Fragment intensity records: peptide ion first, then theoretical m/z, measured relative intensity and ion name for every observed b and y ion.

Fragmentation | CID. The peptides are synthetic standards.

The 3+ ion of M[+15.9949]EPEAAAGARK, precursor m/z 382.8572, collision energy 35
147.113 5 y1
152.111 1 y2^2+
216.140 16 y4^2+
251.658 26 y5^2+
277.085 71 b2
287.177 14 y6^2+
303.214 7 y2
374.138 48 b3
374.251 48 y3
387.217 7 y8^2+
431.272 51 y4
435.743 999 y9^2+
500.265 33 y10^2+
500.729 30 b10^2+
502.310 104 y5
503.181 26 b4
573.347 7 y6
574.218 20 b5
644.384 7 y7
645.255 27 b6
716.292 3 b7
773.313 1 b8
773.426 1 y8
1000.452 1 b10

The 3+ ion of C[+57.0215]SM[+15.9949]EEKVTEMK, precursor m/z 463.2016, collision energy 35
147.113 119 y1
204.102 32 y3^2+
248.070 69 b2
254.625 28 y4^2+
278.153 999 y2
304.160 115 y5^2+
368.207 119 y6^2+
391.146 129 b6^2+
407.196 139 y3
432.728 668 y7^2+
440.681 399 b7^2+
491.204 100 b8^2+
497.250 206 y8^2+
508.244 465 y4
524.148 432 b4
555.726 544 b9^2+
570.767 617 y9^2+
607.312 303 y5
614.283 283 y10^2+
621.246 239 b10^2+
653.191 248 b5
735.407 22 y6
781.286 78 b6
864.450 27 y7
880.354 32 b7
981.402 13 b8
993.492 17 y8
1110.444 23 b9

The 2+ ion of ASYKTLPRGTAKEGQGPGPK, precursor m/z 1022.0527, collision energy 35
301.187 32 y3
322.140 16 b3
398.240 330 y4
450.235 54 b4
455.261 396 y5
535.285 4 y11^2+
551.282 119 b5
583.320 29 y6
640.341 700 y7
664.366 217 b6
690.373 36 y14^2+
702.386 14 b13^2+
730.896 19 b14^2+
746.915 90 y15^2+
761.419 16 b7
769.384 287 y8
794.926 50 b15^2+
797.439 257 y16^2+
823.436 106 b16^2+
861.487 221 y17^2+
871.963 79 b17^2+
897.479 159 y9
900.474 459 b18^2+
917.520 243 b8
943.018 327 y18^2+
949.000 595 b19^2+
968.516 164 y10
974.542 49 b9
986.534 73 y19^2+
1069.564 50 y11
1075.589 54 b10
1126.585 349 y12
1146.627 140 b11
1274.722 534 b12
1282.686 40 y13
1379.739 999 y14
1403.764 819 b13
1460.786 174 b14
1492.823 196 y15
1588.844 450 b15
1593.871 244 y16
1645.866 531 b16
1721.966 15 y17
1742.918 3 b17
1799.940 47 b18